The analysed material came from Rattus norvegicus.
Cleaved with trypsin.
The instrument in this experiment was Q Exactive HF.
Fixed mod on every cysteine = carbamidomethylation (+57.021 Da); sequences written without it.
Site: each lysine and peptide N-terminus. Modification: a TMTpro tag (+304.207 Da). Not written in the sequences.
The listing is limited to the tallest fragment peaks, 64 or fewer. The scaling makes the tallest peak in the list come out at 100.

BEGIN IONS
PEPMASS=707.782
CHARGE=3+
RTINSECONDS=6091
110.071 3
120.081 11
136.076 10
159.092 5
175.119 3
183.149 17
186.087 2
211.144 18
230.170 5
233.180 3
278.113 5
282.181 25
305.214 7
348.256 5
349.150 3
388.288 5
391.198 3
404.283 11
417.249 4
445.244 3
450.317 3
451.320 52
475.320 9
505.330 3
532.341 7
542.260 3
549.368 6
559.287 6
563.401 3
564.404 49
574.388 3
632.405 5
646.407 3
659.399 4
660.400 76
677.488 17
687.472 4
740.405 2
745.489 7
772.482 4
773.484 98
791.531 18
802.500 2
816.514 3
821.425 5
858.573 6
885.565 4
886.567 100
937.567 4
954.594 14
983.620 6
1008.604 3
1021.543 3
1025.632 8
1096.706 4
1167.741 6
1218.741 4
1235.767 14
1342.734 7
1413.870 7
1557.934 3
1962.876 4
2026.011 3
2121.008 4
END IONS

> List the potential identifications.
VAGQLLPLAYNLLK (99%)

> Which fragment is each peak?
b6 (886.567), b5 (773.484), b4 (660.400), y1 (451.320), y2 (564.404), internal PLA (282.181), internal LP (211.144), y4 (791.531), y3 (677.488), internal LP-28 (183.149), y5 (954.594), y8 (1235.767), b1 (404.283), Imm-Y (136.076), b2 (475.320), y6 (1025.632), tag ion (305.214), a5 (745.489), b3 (532.341), b7 (983.620), a6 (858.573), internal PLAYN (559.287), b9 (1167.741), internal YN (278.113), a4 (632.405), b8 (1096.706), y5-17 (937.567), y8-17 (1218.741), y6-17 (1008.604), b12 (1557.934), internal AYN (349.150), internal PLAY (445.244), internal YNL (391.198), internal GQ (186.087)

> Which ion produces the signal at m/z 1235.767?
The signal at m/z 1235.767 is annotated y8: the last 8 residues (PLAYNLLK), charge 1+.

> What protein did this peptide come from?
Histone PARylation factor 1 (Hpf1, A0A8I6AFC5), residues 308 to 321 (not unique: other genes encoding it, 1).

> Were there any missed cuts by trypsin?
No, none.

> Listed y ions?
y1, y2, y3, y4, y5, y6 and y8.